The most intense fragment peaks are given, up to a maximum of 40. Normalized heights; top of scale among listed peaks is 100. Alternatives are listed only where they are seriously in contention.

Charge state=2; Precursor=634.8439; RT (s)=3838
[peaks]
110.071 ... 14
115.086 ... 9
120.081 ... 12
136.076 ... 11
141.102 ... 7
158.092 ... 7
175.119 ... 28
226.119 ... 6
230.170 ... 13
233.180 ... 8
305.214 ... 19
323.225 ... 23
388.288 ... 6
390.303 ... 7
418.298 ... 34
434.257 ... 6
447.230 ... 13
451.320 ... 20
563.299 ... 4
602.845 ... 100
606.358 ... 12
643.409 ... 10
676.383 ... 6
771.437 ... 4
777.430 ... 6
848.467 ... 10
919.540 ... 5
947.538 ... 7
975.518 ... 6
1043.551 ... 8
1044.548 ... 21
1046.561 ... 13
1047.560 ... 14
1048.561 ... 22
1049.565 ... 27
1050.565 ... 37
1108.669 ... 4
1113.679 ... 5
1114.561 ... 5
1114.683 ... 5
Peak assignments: y1-NH3 (158.092), y1 (175.119), tag ion (305.214), b1 (434.257), b2 (563.299), precursor-CH4SO²⁺ (602.845), b3 (676.383), y7-CH4SO (771.437), b4 (777.430), b5 (848.467), a6 (919.540), b6 (947.538)
Possible sequences:
1) [TMTpro]-EELTAVM[Oxidation]R 90%
Mods: a TMTpro tag on the N-terminus and oxidation on M7 | Monoisotopic mass: 1267.6767 Da | Precursor error: -2.7 ppm | Explained intensity: 35% | Backbone bonds with an ion: 7 of 7 | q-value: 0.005 | Precursor neutral mass: 1267.673 Da | Residues whose order the peaks leave open: none

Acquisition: Sample organism: Homo sapiens. The protease here was trypsin. Which instrument and fragmentation? Orbitrap Exploris 480 and HCD.